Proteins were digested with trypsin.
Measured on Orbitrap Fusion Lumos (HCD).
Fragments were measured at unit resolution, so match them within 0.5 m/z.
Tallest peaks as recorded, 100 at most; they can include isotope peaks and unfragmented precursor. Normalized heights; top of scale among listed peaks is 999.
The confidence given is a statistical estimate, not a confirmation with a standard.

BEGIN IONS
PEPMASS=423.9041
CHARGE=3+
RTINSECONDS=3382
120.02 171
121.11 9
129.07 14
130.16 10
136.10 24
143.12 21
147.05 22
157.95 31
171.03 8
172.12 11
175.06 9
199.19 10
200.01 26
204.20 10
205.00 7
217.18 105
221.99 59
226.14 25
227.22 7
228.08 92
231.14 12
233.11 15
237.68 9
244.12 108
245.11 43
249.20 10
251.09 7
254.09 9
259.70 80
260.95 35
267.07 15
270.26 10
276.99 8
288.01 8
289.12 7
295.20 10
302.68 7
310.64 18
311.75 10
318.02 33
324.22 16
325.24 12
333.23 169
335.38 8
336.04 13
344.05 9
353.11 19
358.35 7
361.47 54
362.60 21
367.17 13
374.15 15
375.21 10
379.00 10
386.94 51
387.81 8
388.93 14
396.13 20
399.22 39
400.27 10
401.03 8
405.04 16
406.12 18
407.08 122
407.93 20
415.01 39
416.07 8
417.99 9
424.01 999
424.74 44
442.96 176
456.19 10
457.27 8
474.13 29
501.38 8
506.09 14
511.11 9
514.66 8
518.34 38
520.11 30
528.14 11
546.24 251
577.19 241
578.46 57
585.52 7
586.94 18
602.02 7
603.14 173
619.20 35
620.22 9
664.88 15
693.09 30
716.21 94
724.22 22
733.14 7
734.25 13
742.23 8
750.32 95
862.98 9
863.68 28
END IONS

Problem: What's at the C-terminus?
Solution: Lysine (K)

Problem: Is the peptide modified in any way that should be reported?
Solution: No.

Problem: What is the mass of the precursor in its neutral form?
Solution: 1268.690 Da, from (m/z − 1.00728) × 3.

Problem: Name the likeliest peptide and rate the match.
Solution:
- IREFFGLYPK (0.99)

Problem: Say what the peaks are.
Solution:
120.02	F immonium
129.07	y1-H2O
136.10	Y immonium
147.05	y1
200.01	b3^2
226.14	y2-H2O
244.12	y2
399.22	b3
400.27	b3 13C
407.08	y3
407.93	y3 13C
520.11	y4
546.24	b4
577.19	y5
724.22	y6
750.32	b6

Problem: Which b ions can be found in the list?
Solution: b3, b4 and b6.

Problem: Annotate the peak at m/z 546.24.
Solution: Identity of m/z 546.24: b4 - the first 4 residues (IREF), charge 1+.